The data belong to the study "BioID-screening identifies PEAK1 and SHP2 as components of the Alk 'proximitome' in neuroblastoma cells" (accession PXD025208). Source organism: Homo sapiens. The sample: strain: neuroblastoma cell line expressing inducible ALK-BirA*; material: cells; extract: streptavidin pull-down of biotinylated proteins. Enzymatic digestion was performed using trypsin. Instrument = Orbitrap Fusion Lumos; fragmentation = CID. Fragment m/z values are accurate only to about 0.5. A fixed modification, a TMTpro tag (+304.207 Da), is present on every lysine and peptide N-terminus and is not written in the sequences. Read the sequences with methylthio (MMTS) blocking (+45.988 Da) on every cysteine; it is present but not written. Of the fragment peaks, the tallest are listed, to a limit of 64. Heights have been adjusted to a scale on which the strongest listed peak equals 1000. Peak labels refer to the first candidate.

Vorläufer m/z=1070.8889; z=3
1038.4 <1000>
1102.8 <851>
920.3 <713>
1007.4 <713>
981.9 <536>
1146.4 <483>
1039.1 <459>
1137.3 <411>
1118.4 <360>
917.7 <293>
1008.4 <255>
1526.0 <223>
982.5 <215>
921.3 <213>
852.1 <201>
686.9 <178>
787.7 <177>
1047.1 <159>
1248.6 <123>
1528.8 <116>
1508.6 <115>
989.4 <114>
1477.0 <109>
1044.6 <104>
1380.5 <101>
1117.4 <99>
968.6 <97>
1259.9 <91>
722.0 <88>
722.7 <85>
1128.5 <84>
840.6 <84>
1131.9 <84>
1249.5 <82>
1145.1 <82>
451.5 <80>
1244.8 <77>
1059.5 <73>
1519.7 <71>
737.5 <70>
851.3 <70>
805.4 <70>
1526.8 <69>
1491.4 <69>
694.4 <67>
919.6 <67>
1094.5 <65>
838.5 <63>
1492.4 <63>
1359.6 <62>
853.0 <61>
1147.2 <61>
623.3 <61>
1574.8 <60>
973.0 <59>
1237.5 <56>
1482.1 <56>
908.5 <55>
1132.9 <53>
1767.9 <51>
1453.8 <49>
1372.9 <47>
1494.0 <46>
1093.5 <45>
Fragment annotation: 694.4 = y2, 920.3 = y4, 1007.4 = y5, 1248.6 = y7, 1508.6 = y9, 1767.9 = y11, 1237.5 = y17++, 737.5 = b1, 1244.8 = b5, 1372.9 = b6, 722.7 = b7++, 1574.8 = b8, 787.7 = b8++, 852.1 = b9++, 917.7 = b10++, 981.9 = b11++, 1038.4 = b12++, 1102.8 = b13++, 1146.4 = b14++, 1380.5 = b17++, 805.4 = y3-H2O, 989.4 = y5-H2O, 1117.4 = y6-H2O, 1118.4 = y6-NH3, 1359.6 = y8-H2O, 908.5 = b10-H2O++, 973.0 = b11-H2O++, 1093.5 = b13-H2O++, 1137.3 = b14-H2O++, 686.9 = b6++ or b12-H2O+++, 921.3 = y4 isotope, 1008.4 = y5 isotope, 1249.5 = y7 isotope
Likeliest peptide: KHQELQAMQMELQSPEY[+79.9663]K
Probability correct: 99%
Modified residues: phosphorylation on Y17
Formula: C119[13C]21H228N29[15N]6O43PS2
Theoretical neutral mass: 3209.6436 Da
Error: +0.4 ppm
Share of listed intensity explained: 72%
Cleavages seen: 13 of 17
Taxon: Homo sapiens
Neutral mass: 3209.645 Da